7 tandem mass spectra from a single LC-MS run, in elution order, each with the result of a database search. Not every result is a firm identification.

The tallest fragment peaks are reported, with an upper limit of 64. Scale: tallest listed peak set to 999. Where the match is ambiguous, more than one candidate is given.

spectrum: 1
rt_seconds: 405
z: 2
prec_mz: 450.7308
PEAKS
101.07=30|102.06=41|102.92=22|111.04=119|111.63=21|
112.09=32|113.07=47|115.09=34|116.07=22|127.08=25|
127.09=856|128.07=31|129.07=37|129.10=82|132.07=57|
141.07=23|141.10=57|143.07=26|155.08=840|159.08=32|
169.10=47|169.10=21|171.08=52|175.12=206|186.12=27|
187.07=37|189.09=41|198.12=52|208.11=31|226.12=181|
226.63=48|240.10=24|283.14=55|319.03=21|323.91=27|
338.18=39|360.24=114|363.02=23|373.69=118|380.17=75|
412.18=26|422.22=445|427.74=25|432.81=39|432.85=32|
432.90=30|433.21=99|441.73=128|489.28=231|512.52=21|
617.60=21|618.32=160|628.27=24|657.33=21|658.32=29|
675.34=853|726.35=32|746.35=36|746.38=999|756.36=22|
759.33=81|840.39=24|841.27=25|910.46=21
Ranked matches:
1. GPAGEEGKR, 99%
Explained peaks: 746.38 (y(7)+), 127.09 (a(2)+), 675.34 (y(6)+), 155.08 (b(2)+), 422.22 (y(8)++), 489.28 (y(4)+), 175.12 (y(1)+), 226.12 (b(3)+), 618.32 (y(5)+), 441.73 (prec-H2O++), 373.69 (y(7)++), 360.24 (y(3)+), 141.10 (PA-CO internal), 283.14 (b(4)+), 198.12 (a(3)+), 169.10 (PA internal), 102.06 (E immonium), 338.18 (y(6)++), 187.07 (GE internal), 129.07 (AG internal), 112.09 (R-NH3 immonium), 159.08 (GE-CO internal), 726.35 (b(8)+), 208.11 (b(3)-H2O+), 101.07 (AG-CO internal), 658.32 (y(6)-NH3+), 186.12 (GK internal), 412.18 (b(5)+), 657.33 (y(6)-H2O+)

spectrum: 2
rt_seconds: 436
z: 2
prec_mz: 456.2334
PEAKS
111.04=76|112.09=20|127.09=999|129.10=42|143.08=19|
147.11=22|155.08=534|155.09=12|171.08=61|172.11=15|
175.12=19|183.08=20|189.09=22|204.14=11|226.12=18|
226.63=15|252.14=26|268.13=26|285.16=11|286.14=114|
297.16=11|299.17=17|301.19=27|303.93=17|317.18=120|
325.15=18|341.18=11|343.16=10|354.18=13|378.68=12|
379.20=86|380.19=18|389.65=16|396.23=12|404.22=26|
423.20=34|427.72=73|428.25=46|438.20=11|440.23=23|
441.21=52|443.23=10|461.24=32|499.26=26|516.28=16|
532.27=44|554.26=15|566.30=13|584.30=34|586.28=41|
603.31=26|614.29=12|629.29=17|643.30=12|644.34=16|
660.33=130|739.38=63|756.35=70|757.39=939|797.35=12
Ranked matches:
1. GPPGAAGSP[Oxidation]GK, 75%
Explained peaks: 127.09 (a(2)+), 757.39 (y(9)+), 155.08 (b(2)+), 660.33 (y(8)+), 317.18 (y(3)+), 379.20 (y(9)++), 427.72 (y(10)++), 739.38 (y(9)-H2O+), 171.08 (P[Oxidation]G internal), 441.21 (PGAAGS internal), 532.27 (y(6)+), 129.10 (y(1)-H2O+), 586.28 (y(7)-NH3+), 461.24 (y(5)+), 252.14 (b(3)+), 404.22 (y(4)+), 603.31 (y(7)+), 147.11 (y(1)+), 143.08 (AA internal), 380.19 (b(5)+), 226.12 (PGA internal), 299.17 (y(3)-H2O+), 354.18 (PGAAG internal), 643.30 (y(8)-NH3+), 204.14 (y(2)+), 297.16 (PGAA internal), 443.23 (y(5)-H2O+)

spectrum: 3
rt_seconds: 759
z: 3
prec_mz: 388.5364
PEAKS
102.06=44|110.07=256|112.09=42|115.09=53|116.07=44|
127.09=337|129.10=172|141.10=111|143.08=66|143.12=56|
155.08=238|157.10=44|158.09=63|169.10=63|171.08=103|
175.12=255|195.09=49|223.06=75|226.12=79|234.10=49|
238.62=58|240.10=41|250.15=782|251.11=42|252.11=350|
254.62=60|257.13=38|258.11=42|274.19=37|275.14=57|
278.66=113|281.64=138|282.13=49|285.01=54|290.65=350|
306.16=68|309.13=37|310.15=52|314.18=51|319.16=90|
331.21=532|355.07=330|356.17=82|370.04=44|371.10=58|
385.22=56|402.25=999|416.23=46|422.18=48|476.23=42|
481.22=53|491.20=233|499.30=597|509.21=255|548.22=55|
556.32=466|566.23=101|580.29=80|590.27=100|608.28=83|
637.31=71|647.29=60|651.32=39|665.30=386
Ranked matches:
1. TGHPGSAGPAGVR, 75%
Explained peaks: 402.25 (y(4)+), 250.15 (y(5)++), 499.30 (y(5)+), 331.21 (y(3)+), 556.32 (y(6)+), 665.30 (b(8)+), 127.09 (PG-CO internal), 110.07 (H immonium), 175.12 (y(1)+), 155.08 (PG internal), 129.10 (GV-CO internal), 278.66 (y(6)++), 141.10 (PA-CO internal), 590.27 (b(7)-H2O+), 608.28 (b(7)+), 580.29 (a(7)+), 226.12 (AGP internal), 637.31 (a(8)+), 158.09 (y(1)-NH3+), 169.10 (PA internal), 647.29 (b(8)-H2O+), 385.22 (y(4)-NH3+), 314.18 (y(7)++), 195.09 (GH internal), 157.10 (GV internal), 112.09 (R-NH3 immonium), 274.19 (y(2)+)

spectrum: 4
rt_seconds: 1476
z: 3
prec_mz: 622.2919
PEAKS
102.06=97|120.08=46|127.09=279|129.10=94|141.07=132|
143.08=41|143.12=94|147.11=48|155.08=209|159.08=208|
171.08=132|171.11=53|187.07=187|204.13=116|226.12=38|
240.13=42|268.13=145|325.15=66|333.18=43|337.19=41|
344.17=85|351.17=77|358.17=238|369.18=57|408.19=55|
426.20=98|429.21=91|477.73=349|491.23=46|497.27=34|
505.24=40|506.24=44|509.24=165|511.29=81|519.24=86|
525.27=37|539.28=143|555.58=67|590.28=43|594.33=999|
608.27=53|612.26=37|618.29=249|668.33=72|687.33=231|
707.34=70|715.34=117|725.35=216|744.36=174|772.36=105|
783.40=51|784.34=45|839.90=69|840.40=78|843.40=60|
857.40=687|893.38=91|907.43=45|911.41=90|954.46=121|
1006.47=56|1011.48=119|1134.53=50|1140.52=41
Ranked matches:
1. GPP[Oxidation]GP[Oxidation]M[Oxidation]GPP[Oxidation]GLAGPP[Oxidation]GESGR, 10%
2. GPP[Oxidation]GPM[Oxidation]GP[Oxidation]P[Oxidation]GLAGPP[Oxidation]GESGR, 10%
3. GPP[Oxidation]GP[Oxidation]MGP[Oxidation]P[Oxidation]GLAGPP[Oxidation]GESGR, 10%
Explained peaks, taking the likeliest candidate: 127.09 (a(2)+), 618.29 (y(6)+), 358.17 (y(7)++), 155.08 (b(2)+), 268.13 (b(3)+), 715.34 (y(7)+), 772.36 (y(8)+), 102.06 (E immonium), 325.15 (b(4)+), 843.40 (y(9)+), 240.13 (a(3)+), 505.24 (y(5)+)

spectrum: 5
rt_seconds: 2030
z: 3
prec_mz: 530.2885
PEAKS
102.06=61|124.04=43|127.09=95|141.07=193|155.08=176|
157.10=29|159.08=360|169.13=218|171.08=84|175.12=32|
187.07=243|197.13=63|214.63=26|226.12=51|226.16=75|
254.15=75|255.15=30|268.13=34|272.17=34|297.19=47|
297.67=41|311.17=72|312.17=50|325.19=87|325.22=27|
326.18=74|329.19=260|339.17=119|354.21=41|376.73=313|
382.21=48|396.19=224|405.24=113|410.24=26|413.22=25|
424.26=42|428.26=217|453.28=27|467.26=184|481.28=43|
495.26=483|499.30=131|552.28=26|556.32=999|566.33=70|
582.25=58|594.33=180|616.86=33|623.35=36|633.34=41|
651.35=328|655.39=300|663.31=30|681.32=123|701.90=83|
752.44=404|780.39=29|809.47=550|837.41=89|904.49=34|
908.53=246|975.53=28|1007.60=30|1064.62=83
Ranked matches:
1. GEP[Oxidation]GPAGVVGPVGAVGPR, 70%
Explained peaks: 556.32 (y(6)+), 809.47 (y(9)+), 495.26 (P[Oxidation]GPAGV internal), 752.44 (y(8)+), 159.08 (a(2)+), 376.73 (y(8)++), 655.39 (y(7)+), 329.19 (y(3)+), 908.53 (y(10)+), 187.07 (b(2)+), 396.19 (P[Oxidation]GPAG internal), 169.13 (PV-CO internal), 428.26 (y(4)+), 155.08 (GP internal), 499.30 (y(5)+), 681.32 (b(8)+), 339.17 (P[Oxidation]GPA internal), 405.24 (y(9)++), 127.09 (GP-CO internal), 837.41 (b(10)+), 325.19 (PAGV internal), 171.08 (P[Oxidation]G internal), 1064.62 (y(12)+), 701.90 (y(16)++), 254.15 (VGP internal), 311.17 (GPVG internal), 197.13 (PV internal), 102.06 (E immonium), 582.25 (b(7)+), 226.12 (GPA internal), 312.17 (y(3)-NH3+), 481.28 (PAGVVG internal), 424.26 (PAGVV internal), 272.17 (y(2)+), 268.13 (P[Oxidation]GP internal), 616.86 (y(14)++), 175.12 (y(1)+), 1007.60 (y(11)+), 255.15 (y(2)-NH3+), 663.31 (b(8)-H2O+), 780.39 (b(9)+), 157.10 (GV internal), 214.63 (y(4)++)

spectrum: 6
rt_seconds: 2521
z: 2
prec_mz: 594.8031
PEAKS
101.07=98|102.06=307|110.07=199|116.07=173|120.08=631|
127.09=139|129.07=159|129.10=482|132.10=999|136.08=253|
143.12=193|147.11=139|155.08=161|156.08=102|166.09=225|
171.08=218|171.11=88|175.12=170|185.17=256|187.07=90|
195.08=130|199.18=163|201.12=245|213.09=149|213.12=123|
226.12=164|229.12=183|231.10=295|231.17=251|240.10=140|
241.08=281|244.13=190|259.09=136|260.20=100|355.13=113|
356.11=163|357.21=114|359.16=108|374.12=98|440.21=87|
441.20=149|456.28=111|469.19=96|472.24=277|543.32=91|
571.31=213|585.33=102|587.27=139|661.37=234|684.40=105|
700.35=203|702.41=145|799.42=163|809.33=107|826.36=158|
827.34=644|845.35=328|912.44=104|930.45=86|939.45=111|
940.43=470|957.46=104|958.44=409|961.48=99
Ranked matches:
1. EQ[Deamidated]DIDKDLVI, 98%
Explained peaks: 132.10 (y(1)+), 827.34 (b(7)-H2O+), 940.43 (b(8)-H2O+), 958.44 (b(8)+), 845.35 (b(7)+), 102.06 (a(1)+), 231.10 (a(2)+), 241.08 (b(2)-H2O+), 472.24 (DIDK internal), 231.17 (y(2)+), 356.11 (b(3)-H2O+), 702.41 (y(6)+), 259.09 (b(2)+), 357.21 (IDK internal), 456.28 (KDLV internal), 359.16 (DKD internal), 684.40 (y(6)-H2O+), 374.12 (b(3)+), 469.19 (b(4)-H2O+), 930.45 (a(8)+)

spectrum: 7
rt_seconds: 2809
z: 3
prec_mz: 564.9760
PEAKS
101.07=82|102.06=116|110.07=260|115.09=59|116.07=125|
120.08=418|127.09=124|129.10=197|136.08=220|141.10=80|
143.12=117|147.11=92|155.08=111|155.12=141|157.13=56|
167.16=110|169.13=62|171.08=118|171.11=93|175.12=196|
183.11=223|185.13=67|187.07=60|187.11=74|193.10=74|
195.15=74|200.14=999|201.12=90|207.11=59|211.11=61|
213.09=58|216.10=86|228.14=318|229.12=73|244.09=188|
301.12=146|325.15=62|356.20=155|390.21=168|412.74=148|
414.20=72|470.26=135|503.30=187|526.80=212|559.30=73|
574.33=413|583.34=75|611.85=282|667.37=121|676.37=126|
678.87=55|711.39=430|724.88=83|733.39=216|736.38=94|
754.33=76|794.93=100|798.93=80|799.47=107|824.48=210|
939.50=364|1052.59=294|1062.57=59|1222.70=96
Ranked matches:
1. NLNQ[Deamidated]GLLDLHALGSAR, 95%
Explained peaks: 200.14 (a(2)+), 711.39 (y(7)+), 574.33 (y(6)+), 939.50 (y(9)+), 228.14 (b(2)+), 1052.59 (y(10)+), 611.85 (y(12)++), 110.07 (H immonium), 733.39 (y(14)++), 526.80 (y(10)++), 824.48 (y(8)+), 175.12 (y(1)+), 244.09 (NQ[Deamidated] internal), 503.30 (y(5)+), 390.21 (y(4)+), 356.20 (y(7)++), 412.74 (y(8)++), 301.12 (NQ[Deamidated]G internal), 470.26 (y(9)++), 676.37 (y(13)++), 667.37 (y(13)-H2O++), 143.12 (GL-CO internal), 1222.70 (y(12)+), 171.11 (GL internal), 201.12 (LD-CO internal), 216.10 (GSA internal), 724.88 (y(14)-NH3++), 583.34 (y(11)++), 229.12 (LD internal), 559.30 (prec-NH3+++), 414.20 (LNQ[Deamidated]G internal), 185.13 (AL internal), 325.15 (b(3)-NH3+), 211.11 (b(2)-NH3+), 187.07 (Q[Deamidated]G internal), 157.13 (AL-CO internal)

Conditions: Experimental condition: organism: Panthera tigris; material: bone; setting: modern museum specimen; extract: ammonium bicarbonate extraction, trypsin digestion. Protein cleavage by trypsin. Data were collected with HCD fragmentation on Orbitrap Exploris 480.